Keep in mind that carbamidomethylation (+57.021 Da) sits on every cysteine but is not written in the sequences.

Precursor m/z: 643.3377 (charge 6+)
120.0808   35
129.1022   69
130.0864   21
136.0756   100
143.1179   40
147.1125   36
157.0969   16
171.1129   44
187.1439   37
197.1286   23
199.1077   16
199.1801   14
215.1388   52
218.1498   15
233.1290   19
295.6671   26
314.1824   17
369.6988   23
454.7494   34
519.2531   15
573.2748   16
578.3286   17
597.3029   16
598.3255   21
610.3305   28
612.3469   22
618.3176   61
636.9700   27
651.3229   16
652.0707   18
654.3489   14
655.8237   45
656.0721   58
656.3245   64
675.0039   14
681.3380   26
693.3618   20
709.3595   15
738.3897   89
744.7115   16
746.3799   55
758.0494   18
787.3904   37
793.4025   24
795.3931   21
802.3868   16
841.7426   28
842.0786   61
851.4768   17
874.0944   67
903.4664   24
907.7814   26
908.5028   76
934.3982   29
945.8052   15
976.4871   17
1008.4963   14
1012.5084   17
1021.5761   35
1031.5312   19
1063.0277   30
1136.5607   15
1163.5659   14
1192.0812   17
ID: AGVRPEQIGIITPYEGQRSYLVQHMQYQGSLHAK
P(correct): 0.90
Mods: none | Chemical formula: C171H268N50O50S | Monoisotopic mass: 3853.9686 Da | Error: +3.6 ppm | Explained intensity: 43% | Cleavages seen: 14 of 33 | Protein: DNA helicase (LOC113503603, A0A7E5WL95) | Protein positions: 763-796 | Taxon: Trichoplusia ni
Peak identities:
ion	m/z
y1-H2O	129.10
y1-NH3	130.09
imm(Y)	136.08
y1	147.11
y2	218.15
b7 2+	369.70
b9 2+	454.75
y10-NH3 2+	573.27
b6	610.33
y6	612.35
b7	738.39
y20 3+	787.39
y21 3+	841.74
y21 3+ isotope	842.08
b8	851.48
y22 3+	874.09
y8	903.47
y23 3+	907.78
b9	908.50
b10	1021.58
y9	1031.53

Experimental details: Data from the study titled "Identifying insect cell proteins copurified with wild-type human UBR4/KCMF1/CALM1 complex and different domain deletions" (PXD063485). The biological source of the sample is Trichoplusia ni. The sample: strain: High Five cells; material: purified recombinant human UBR4/KCMF1/CALM1 complex with copurified insect proteins; extract: HisTrap affinity and size-exclusion purification. Peptides were generated by digestion with trypsin. Measured on Orbitrap Exploris 480 (HCD).